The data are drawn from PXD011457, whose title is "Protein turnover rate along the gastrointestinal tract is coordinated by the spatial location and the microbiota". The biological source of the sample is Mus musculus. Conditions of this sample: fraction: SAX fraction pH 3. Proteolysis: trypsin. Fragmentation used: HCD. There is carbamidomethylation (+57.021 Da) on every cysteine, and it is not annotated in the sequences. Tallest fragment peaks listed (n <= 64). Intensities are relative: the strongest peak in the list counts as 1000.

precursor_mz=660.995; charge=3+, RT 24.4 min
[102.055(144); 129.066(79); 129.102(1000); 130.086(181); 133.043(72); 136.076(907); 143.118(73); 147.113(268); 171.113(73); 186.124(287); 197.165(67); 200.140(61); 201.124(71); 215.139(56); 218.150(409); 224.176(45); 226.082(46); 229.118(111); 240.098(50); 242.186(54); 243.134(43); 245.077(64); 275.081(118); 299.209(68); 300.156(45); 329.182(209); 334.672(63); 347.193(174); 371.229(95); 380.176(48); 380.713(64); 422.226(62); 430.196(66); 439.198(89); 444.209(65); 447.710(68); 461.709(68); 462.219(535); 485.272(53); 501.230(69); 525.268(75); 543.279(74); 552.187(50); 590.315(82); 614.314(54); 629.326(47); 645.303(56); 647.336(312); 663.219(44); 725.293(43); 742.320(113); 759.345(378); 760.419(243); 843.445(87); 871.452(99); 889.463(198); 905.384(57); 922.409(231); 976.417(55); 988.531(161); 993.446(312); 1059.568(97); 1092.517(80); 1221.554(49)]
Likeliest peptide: KIENCNYAVELGKN[Deamidated]EAK 0.98
Molecular formula: C84H137N23O30S
Explained intensity: 89%
Cleavages seen: 15 of 16
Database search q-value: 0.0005
Protein: Plastin-1 (Pls1, Q3V0K9)
Protein positions: 458-474
Taxon: Mus musculus
Measured neutral mass: 1979.963 Da
Annotated peaks: imm(E) 102.06, y1-H2O+ 129.10, y1-NH3+ 130.09, imm(C(cam)) 133.04, imm(Y) 136.08, int. AV-CO 143.12, y1+ 147.11, int. AV 171.11, int. GK 186.12, y2-H2O+ 200.14, y2-NH3+ 201.12, int. IE-CO 215.14, y2+ 218.15, b2-H2O+ 224.18, int. VE 229.12, b2+ 242.19, int. IE 243.13, int. N[Deamidated]E 245.08, int. NC 275.08, int. LGK 299.21, int. AVE 300.16, y3-H2O+ 329.18, y3+ 347.19, b3+ 371.23, b6++ 380.18, y7++ 380.71, int. GKN[Deamidated]E 430.20, y4-H2O+ 444.21, b7++ 461.71, y4+ 462.22, b4+ 485.27, int. NCNY 552.19, y5+ 590.32, y6-H2O+ 629.33, b5+ 645.30, y6+ 647.34, b6-NH3+ 742.32, b6+ 759.35, y7+ 760.42, y8-H2O+ 871.45, y8+ 889.46, b7-NH3+ 905.38, b7+ 922.41, b8-NH3+ 976.42, y9+ 988.53, b8+ 993.45, y10+ 1059.57, b9+ 1092.52, b10+ 1221.55